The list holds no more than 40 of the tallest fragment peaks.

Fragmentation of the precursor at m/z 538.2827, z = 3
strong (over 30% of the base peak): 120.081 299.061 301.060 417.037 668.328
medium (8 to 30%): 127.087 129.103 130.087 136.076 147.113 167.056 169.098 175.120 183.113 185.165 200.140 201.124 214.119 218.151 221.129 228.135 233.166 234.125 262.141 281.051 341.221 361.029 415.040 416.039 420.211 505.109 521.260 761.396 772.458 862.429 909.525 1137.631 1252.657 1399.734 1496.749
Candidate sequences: {"VNFN[Deamidated]DLHVNALIDK": "98%"}
Mods: deamidation on N4
Formula: C72H113N19O23
Monoisotopic mass: 1611.8257 Da
Bonds covered: 7 of 13
Peaks accounted for:
imm F 120.081
y(11) 1252.657
y(2) 262.141
y(1)-H2O 129.103
y(8) 909.525
y(1) 147.113
y(12) 1399.734
b(2) 214.119
y(7) 772.458
y(13)-NH3 1496.749
y(10) 1137.631
y(1)-NH3 130.087

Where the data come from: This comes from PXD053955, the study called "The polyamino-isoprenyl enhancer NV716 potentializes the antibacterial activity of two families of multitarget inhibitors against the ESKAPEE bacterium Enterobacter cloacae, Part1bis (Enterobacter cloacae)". The sample under study is from Enterobacter cloacae. Sample details: strain: ATCC 23355; material: cell lysate; extract: streptavidin enrichment of click-labelled proteins. Proteolysis: trypsin. The instrument used was Q Exactive Plus. Charge deconvolution was applied to those fragments whose charge was readable.